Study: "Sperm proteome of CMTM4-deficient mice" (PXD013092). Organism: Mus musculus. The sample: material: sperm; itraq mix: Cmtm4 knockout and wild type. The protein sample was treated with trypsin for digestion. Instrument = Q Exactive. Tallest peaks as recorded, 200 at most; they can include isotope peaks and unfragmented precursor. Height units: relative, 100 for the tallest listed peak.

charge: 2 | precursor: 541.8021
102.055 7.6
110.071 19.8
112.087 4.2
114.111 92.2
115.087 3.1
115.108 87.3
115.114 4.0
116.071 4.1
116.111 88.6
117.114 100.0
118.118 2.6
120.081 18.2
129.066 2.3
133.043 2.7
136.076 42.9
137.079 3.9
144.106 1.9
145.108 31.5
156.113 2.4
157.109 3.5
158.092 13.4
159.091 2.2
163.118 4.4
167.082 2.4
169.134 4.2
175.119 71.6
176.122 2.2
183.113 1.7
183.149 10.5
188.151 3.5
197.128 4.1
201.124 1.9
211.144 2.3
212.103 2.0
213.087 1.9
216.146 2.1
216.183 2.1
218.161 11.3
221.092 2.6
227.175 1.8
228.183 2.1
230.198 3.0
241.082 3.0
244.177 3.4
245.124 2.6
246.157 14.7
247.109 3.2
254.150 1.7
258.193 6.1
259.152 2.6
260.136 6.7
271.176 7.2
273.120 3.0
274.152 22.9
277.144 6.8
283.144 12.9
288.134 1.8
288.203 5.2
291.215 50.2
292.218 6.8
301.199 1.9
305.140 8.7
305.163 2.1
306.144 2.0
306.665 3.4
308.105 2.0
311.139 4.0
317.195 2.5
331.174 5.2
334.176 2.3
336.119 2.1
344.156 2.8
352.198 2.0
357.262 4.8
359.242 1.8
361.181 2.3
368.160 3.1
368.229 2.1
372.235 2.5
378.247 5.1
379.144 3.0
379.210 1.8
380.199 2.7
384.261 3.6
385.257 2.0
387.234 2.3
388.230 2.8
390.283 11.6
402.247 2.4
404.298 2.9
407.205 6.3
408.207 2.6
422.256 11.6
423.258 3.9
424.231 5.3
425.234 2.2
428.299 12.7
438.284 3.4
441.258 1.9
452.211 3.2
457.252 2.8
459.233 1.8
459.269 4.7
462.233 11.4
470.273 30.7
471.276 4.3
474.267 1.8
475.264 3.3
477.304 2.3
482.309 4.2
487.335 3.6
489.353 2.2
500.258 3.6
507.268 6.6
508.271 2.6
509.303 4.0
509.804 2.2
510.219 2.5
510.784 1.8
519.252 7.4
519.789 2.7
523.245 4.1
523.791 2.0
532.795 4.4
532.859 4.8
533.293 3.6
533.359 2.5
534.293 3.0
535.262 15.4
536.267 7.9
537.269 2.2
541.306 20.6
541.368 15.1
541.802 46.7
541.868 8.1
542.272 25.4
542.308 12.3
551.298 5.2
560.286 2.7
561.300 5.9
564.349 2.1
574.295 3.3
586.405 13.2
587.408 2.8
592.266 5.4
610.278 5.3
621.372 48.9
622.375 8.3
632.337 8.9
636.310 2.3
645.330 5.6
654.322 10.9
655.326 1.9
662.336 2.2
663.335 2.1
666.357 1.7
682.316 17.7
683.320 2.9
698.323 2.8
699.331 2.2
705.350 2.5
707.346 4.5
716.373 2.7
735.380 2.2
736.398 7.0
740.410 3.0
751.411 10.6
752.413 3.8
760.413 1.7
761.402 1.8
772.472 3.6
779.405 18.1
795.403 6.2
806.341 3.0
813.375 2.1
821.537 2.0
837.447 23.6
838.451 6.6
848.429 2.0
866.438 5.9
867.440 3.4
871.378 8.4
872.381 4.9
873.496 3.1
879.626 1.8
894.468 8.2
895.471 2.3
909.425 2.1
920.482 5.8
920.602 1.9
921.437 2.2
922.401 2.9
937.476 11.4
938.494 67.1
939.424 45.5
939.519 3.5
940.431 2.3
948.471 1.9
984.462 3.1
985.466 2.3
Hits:
1) [+144.1021]-TTDGYLLR [very strong]
Bonds covered: 7 of 7; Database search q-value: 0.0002; Observed mass: 1081.590 Da; Order taken from the database: none
Annotated peaks: 112.087 is immonium R-NH3 | 114.111 is tag reporter | 115.108 is tag reporter | 115.114 is tag reporter | 116.111 is tag reporter | 117.114 is tag reporter | 118.118 is tag reporter M+1 | 136.076 is immonium Y | 137.079 is immonium Y M+1 | 145.108 is cleaved tag | 157.109 is y1-H2O | 158.092 is y1-NH3 | 175.119 is y1 | 176.122 is y1 M+1 | 218.161 is a1 | 246.157 is b1 | 271.176 is y2-NH3 | 288.203 is y2 | 334.176 is int(GYL) | 336.119 is int(DGY) | 384.261 is y3-NH3 | 462.233 is b3 | 519.252 is b4 | 532.795 is precursor-H2O++ | 533.293 is precursor-H2O++ M+1 | 541.802 is precursor++ | 542.308 is precursor++ M+1 | 564.349 is y4 | 621.372 is y5 | 622.375 is y5 M+1 | 654.322 is a5 | 655.326 is a5 M+1 | 682.316 is b5 | 683.320 is b5 M+1 | 736.398 is y6 | 795.403 is b6 | 837.447 is y7 | 838.451 is y7 M+1